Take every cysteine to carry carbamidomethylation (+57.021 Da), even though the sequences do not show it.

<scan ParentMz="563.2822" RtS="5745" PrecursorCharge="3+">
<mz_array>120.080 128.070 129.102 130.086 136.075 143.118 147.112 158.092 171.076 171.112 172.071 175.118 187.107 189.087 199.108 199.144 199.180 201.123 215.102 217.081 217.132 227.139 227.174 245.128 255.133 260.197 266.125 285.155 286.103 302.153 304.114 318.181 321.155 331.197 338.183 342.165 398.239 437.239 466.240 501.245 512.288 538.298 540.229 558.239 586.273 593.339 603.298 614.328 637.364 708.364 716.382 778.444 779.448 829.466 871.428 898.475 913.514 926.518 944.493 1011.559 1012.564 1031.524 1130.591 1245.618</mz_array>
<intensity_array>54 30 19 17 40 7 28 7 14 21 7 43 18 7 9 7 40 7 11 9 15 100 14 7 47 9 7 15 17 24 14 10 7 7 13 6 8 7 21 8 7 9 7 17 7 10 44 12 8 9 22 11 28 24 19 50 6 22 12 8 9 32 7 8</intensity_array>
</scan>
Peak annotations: y1 +R at 175.118 | y2 +Y at 338.183 | y3 +Q at 466.240 | y4 +H at 603.298 | y4(2+) at 302.153 | y5 +L at 716.382 | y6 +L at 829.466 | y7 +D at 944.493 | y8 +S at 1031.524 | y9 +V at 1130.591 | y10 +D at 1245.618 | b2 +[Delta:H(2)C(2)]-VE at 255.133 | b3 +S at 342.165 | b5 +TD at 558.239 | y1-NH3 at 158.092 | y2-NH3 at 321.155 | y4-NH3 at 586.273 | b5-H2O at 540.229 | a2 at 227.139 | ST-H2O internal at 171.076 | VS internal at 187.107 | ST internal at 189.087 | LL-CO internal at 199.180 | DV internal at 215.102 | ES internal at 217.081 | LL internal at 227.174 | HQ internal at 266.125 | STD-H2O internal at 286.103 | STD internal at 304.114 | immonium Y at 136.075
Peptide candidates: {"[Delta:H(2)C(2)]-VESTDVSDLLHQYR": 0.85, "anything else": 0.15}
Modifications: an acetaldehyde adduct on the N-terminus
Protein match: Proteasome subunit beta type-8 (PSMB8, P28062)
Order taken from the database: V1-E2

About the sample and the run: Sample source (organism): Homo sapiens. The sample: strain: OCI-AML5; material: cells. Digestion protease: trypsin. The instrument in this experiment was Q Exactive HF; ions were fragmented by HCD.